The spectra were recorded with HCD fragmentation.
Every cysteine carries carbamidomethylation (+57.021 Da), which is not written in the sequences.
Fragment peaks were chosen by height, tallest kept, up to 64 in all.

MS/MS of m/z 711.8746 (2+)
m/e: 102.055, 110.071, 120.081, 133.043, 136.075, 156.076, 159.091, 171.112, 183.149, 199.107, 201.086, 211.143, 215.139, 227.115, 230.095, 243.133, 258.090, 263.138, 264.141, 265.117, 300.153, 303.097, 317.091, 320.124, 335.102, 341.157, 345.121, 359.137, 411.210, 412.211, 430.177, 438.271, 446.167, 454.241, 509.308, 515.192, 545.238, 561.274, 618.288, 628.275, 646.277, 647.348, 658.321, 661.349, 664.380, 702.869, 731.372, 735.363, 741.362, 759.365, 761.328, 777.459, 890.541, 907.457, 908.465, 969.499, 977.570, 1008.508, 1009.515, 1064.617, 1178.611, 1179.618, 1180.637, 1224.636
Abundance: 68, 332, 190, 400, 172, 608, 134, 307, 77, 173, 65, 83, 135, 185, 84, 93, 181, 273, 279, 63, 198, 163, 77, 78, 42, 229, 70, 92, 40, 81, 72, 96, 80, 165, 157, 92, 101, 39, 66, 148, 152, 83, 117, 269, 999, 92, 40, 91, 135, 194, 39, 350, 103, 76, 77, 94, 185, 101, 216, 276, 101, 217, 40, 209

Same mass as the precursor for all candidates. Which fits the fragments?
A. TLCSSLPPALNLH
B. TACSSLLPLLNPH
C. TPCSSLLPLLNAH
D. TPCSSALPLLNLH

Choice C, TPCSSLLPLLNAH.

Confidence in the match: near certain
Peak identities:
- 110.071: immonium H
- 133.043: immonium C(cam)
- 156.076: y1
- 171.112: a2
- 183.149: int. LP-CO
- 199.107: b2
- 211.143: int. LP
- 227.115: y2
- 230.095: int. PC-CO
- 258.090: int. PC
- 317.091: int. CSS-H2O
- 335.102: int. CSS
- 341.157: y3
- 345.121: int. PCS
- 359.137: b3
- 438.271: int. PLLN
- 446.167: b4
- 454.241: y4
- 509.308: int. PLLNA
- 515.192: b5-H2O
- 545.238: int. PCSSL
- 618.288: a6
- 628.275: b6-H2O
- 646.277: b6
- 647.348: y6-NH3
- 658.321: int. PCSSLL
- 661.349: y12++
- 664.380: y6
- 702.869: p-H2O++
- 731.372: a7
- 741.362: b7-H2O
- 759.365: b7
- 777.459: y7
- 890.541: y8
- 969.499: b9
- 977.570: y9
- 1064.617: y10
- 1178.611: b11-H2O
- 1179.618: b11-NH3
- 1224.636: y11